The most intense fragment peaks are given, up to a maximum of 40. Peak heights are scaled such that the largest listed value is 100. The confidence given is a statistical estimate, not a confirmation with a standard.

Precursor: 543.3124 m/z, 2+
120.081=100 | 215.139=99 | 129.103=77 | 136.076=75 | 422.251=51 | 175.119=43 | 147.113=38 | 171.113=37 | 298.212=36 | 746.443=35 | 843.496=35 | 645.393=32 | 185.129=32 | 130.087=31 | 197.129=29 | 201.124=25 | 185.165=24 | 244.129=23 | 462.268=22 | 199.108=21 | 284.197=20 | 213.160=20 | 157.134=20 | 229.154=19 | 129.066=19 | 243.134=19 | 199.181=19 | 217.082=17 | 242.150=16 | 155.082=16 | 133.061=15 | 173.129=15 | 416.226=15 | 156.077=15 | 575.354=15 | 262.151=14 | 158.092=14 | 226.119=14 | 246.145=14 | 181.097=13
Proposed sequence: EIPTAIQSVK
Confidence: favoured, 75%
Observed mass: 1084.610 Da
Fragment assignments: y1 = 147.11; y6 = 645.39; y7 = 746.44; y8 = 843.50; y8^2+ = 422.25; b2 = 243.13; y1-H2O = 129.10; y1-NH3 = 130.09; y2-NH3 = 229.15; a2 = 215.14

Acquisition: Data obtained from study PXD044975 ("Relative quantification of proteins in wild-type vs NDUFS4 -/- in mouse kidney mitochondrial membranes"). The specimen is from Mus musculus. Experimental condition: material: kidney mitochondrial membranes; genotype: Ndufs4 knockout (-/-); health: Leigh syndrome model; time: age 4-5 weeks. Digest: trypsin. The spectra come from Q Exactive HF, and fragmentation was by HCD.